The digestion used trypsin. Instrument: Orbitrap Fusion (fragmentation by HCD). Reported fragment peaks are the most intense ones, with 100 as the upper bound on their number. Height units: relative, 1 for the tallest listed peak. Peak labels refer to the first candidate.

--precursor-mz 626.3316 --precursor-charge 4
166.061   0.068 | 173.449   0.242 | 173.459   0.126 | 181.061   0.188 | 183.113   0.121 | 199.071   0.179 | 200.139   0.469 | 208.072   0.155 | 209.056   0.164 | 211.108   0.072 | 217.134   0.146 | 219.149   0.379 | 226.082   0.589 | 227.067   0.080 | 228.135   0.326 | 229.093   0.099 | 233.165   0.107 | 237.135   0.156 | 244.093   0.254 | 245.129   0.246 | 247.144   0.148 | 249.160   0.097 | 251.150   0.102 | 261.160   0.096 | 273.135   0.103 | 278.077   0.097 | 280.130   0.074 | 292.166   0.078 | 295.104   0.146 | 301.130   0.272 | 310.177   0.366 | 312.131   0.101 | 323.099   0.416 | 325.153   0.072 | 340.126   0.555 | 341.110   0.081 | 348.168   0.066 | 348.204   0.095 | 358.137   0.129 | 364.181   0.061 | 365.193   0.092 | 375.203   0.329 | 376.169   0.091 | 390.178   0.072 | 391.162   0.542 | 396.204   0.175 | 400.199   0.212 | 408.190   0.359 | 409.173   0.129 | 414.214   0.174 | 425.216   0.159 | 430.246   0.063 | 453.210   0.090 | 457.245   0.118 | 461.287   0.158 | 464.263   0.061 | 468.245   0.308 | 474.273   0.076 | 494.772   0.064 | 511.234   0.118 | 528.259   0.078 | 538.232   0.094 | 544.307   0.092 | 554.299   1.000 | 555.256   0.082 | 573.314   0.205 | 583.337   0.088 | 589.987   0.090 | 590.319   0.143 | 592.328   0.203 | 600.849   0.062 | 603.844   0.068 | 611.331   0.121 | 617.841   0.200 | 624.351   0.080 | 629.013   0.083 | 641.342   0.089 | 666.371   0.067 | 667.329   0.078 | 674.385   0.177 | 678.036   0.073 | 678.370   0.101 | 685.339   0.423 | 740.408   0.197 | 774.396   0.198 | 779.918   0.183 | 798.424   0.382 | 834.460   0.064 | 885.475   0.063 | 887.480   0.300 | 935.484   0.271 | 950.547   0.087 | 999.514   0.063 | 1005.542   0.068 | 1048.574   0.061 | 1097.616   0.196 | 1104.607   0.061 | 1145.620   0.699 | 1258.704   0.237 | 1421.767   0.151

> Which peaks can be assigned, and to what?
y(2)+ +YK 310.177, y(3)+ +F 457.245, y(4)+ +P 554.299, y(5)+ +M 685.339, y(6)+ +L 798.424, y(7)+ +H 935.484, y(7)++ 468.245, y(8)+ +L 1048.574, y(9)+ +P 1145.620, y(9)++ 573.314, y(10)+ +I 1258.704, y(11)+ +Y 1421.767, y(12)++ +H 779.918, y(15)+++ +VQV 629.013, y(16)+++ +F 678.036, b(2)+ +EN 244.093, b(3)+ +N 358.137, y(2)-H2O+ 292.166, b(2)-H2O+ 226.082, b(2)-NH3+ 227.067, b(3)-H2O+ 340.126, b(3)-NH3+ 341.110, b(4)-H2O+ 453.210, int. PLH 348.204, int. QVH 365.193, int. NIF 375.203, int. MPF 376.169, int. VHY 400.199, int. PFY 408.190, int. HYI 414.214, int. IPLH 461.287, int. VQVH 464.263, int. NIFV 474.273, int. QVHY 528.259, int. PLHLM 592.328, y(16)+++ isotope 678.370

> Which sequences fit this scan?
ENNIFVQVHYIPLHLMPFYK - 99%

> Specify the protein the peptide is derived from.
UDP-4-keto-6-deoxy-N-acetylglucosamine 4-aminotransferase (pseC, D5RFF7), residues 331 to 350.

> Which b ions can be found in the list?
b2 and b3.

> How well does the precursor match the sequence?
The calculated m/z is 626.3305, so the error is +1.7 ppm.

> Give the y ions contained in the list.
y2, y3, y4, y5, y6, y7, y8, y9, y10, y11, y12, y15 and y16.